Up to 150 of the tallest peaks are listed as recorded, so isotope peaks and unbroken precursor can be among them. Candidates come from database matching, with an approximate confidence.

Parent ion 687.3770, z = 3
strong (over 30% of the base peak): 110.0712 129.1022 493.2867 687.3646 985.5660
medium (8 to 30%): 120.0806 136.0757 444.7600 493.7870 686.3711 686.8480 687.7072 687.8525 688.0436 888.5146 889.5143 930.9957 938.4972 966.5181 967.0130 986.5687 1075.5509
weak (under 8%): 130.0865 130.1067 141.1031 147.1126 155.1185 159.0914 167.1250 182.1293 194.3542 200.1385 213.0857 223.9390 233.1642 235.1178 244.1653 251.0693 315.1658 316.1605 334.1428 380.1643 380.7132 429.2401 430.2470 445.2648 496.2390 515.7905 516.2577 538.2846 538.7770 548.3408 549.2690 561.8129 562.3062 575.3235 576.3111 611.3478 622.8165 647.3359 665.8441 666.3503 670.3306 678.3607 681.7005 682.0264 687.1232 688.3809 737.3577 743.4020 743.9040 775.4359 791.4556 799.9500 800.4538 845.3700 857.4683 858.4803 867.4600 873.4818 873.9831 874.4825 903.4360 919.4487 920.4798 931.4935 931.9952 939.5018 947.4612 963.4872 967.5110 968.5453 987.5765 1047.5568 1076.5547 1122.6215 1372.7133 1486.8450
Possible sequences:
#1 KADFILSYHPPIFRPMK (confidence 99%)
Mods: none
Molecular formula: C99H150N24O22S
Calculated mass: 2059.1077 Da
Mass error: +0.7 ppm
Share of listed intensity explained: 63%
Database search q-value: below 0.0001
Order not shown by the fragments: I12-M16
Fragment annotation:
985.5660 y8
493.2867 y8^2
110.0712 imm. H
129.1022 y1-H2O
888.5146 y7
986.5687 y8 13C
493.7870 y8^2 13C
938.4972 b8
1075.5509 b9
136.0757 imm. Y
444.7600 y7^2
966.5181 y16^2
120.0806 imm. F
889.5143 y7 13C
967.0130 y16^2 13C
930.9957 y15^2
873.4818 y14^2
939.5018 b8 13C
1122.6215 y9
799.9500 y13^2
931.4935 y15^2 13C
743.4020 y12^2
678.3607 y11-NH3^2
315.1658 b3
1047.5568 a9
681.7005 precursor-NH3^3
920.4798 b8-H2O
1076.5547 b9 13C
743.9040 y12^2 13C
873.9831 y14^2 13C
967.5110 y16^2 13C2
147.1126 y1
561.8129 y9^2
445.2648 y7^2 13C
775.4359 b7
538.2846 b9^2
334.1428 int(ADF)
968.5453 y8-NH3
575.3235 b5
1372.7133 y11
800.4538 y13^2 13C
931.9952 y15^2 13C2
130.0865 y1-NH3
987.5765 y8 13C2
182.1293 b2-H2O
874.4825 y14^2 13C2
791.4556 y6
130.1067 y1-H2O 13C
200.1385 b2
235.1178 int(HP)

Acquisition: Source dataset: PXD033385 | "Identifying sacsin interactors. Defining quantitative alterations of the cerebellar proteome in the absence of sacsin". Species listed for the study: Homo sapiens and Mus musculus. Sample conditions: strain: C57BL/6; material: cerebellum; genotype: Sacs knockout; extract: whole tissue lysate (8 M urea); method: Orbitrap Exploris 480. Proteolysis was carried out with trypsin. Acquired with HCD fragmentation.